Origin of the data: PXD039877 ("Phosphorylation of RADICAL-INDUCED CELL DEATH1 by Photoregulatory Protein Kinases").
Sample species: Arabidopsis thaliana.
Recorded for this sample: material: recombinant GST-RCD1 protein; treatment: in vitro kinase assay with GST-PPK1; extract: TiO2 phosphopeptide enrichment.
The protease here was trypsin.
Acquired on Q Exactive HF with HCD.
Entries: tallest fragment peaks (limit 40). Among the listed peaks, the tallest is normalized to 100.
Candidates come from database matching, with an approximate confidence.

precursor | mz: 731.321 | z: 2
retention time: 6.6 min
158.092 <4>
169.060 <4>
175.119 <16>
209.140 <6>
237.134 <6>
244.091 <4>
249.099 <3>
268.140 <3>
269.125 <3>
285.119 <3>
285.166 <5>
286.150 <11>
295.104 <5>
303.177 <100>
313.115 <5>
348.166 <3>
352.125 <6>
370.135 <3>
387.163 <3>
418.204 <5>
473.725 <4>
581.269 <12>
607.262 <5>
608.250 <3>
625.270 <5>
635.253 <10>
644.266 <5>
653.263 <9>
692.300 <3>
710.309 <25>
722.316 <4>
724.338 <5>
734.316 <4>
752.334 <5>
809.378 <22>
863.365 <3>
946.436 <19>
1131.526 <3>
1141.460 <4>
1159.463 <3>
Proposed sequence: EGGSGQHVEYDQR (confident)
Mods: none
Bond coverage: 9 of 12
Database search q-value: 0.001
Neutral mass: 1460.627 Da
Stretches of unproven order: E1-G3, G5-Q6
Fragment ions:
  158.092 y1-NH3
  169.060 b2-H2O
  175.119 y1
  209.140 internal-HV-CO
  237.134 internal-HV
  244.091 b3
  285.166 y2-H2O
  286.150 y2-NH3
  303.177 y2
  313.115 b4-H2O
  370.135 b5-H2O
  418.204 y3
  473.725 y7++
  581.269 y4
  625.270 a7
  635.253 b7-H2O
  644.266 b12++
  653.263 b7
  692.300 y5-H2O
  710.309 y5
  722.316 prec-H2O++
  724.338 a8
  734.316 b8-H2O
  752.334 b8
  809.378 y6
  863.365 b9-H2O
  946.436 y7
  1131.526 y9
  1141.460 b11-H2O
  1159.463 b11